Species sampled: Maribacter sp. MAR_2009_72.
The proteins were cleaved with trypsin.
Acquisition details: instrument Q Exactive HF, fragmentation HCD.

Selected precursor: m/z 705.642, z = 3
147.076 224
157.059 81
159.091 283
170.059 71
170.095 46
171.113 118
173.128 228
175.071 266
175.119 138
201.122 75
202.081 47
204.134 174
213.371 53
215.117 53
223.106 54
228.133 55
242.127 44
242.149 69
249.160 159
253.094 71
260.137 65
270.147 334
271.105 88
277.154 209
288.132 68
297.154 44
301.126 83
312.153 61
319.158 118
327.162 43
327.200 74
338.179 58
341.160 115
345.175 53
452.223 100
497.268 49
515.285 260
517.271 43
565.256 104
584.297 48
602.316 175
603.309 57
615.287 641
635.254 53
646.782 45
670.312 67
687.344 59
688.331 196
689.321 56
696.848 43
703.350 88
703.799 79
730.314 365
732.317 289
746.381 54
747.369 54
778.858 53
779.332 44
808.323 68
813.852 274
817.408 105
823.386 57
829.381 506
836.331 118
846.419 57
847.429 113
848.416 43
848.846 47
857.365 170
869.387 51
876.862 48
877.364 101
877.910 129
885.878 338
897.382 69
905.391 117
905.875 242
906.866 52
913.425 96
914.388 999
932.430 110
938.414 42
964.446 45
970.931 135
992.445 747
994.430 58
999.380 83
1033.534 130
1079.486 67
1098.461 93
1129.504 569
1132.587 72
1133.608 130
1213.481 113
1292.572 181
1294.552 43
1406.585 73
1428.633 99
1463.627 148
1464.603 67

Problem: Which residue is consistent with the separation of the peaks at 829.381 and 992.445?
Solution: The step is 163.064; tyrosine (Y) has residue mass 163.063 and matches it.

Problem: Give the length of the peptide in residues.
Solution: 18 residues in total.

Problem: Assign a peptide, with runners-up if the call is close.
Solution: SSLGGSYGNYHYVDYNYR (0.90)

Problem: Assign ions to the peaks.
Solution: 147.076: a2, 157.059: b2-H2O, 171.113: int(LG), 173.128: int(SL-CO), 175.071: b2, 175.119: y1, 201.122: int(SL), 202.081: int(GGS), 228.133: int(LGG), 270.147: b3-H2O, 327.162: b4-H2O, 338.179: y2, 345.175: b4, 452.223: y3, 565.256: y8++, 615.287: y4, 635.254: b12-NH3++, 646.782: y9++, 730.314: y5, 732.317: y11++, 813.852: y12++, 829.381: y6, 848.846: y13-NH3++, 857.365: y13++, 876.862: y14-H2O++, 877.364: y14-NH3++, 885.878: y14++, 905.391: y15-H2O++, 905.875: y15-NH3++, 914.388: y15++, 970.931: y16++, 992.445: y7, 1129.504: y8, 1292.572: y9, 1463.627: y11
Probable second peptide in the scan: WTAPTKGEYFDNTSPVDGK, charge 3, m/z 705.00; its peaks: 204.134: y2, 288.132: b2, 319.158: y3, 515.285: y5, 602.316: y6, 817.408: y8, 932.430: y9, 1428.633: y13